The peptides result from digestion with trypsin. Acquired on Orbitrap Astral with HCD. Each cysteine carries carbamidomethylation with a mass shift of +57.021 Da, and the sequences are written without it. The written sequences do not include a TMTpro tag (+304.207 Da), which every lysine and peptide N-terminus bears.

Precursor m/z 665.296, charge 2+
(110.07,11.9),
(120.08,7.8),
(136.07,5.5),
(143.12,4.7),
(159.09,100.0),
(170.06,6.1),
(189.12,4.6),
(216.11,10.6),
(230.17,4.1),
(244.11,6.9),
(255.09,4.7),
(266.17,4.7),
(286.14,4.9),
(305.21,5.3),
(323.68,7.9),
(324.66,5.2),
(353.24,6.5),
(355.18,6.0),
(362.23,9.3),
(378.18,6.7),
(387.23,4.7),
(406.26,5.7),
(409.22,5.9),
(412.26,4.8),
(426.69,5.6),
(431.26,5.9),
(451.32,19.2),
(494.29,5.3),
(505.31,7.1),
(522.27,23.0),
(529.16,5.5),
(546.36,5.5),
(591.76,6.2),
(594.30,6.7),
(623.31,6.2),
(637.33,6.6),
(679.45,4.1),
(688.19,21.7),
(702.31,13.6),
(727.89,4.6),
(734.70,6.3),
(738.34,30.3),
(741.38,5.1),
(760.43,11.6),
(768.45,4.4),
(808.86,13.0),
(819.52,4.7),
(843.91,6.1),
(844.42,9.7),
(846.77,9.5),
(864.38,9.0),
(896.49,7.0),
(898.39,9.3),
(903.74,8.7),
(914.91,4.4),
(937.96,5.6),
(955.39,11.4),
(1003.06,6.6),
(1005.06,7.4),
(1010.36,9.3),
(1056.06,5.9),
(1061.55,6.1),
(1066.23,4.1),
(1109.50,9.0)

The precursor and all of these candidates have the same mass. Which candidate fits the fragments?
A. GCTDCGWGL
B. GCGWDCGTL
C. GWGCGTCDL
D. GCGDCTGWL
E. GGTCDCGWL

A fits best. Matched b and y ions: 6 for A, 2 for B, 1 for C, 3 for D and 2 for E.

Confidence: very high
Fragment ions: immonium W at 159.09; b4 at 738.34; b2 at 522.27; b6 at 955.39; b1 at 362.23; b3 at 623.31; tag ion at 305.21; y2 at 189.12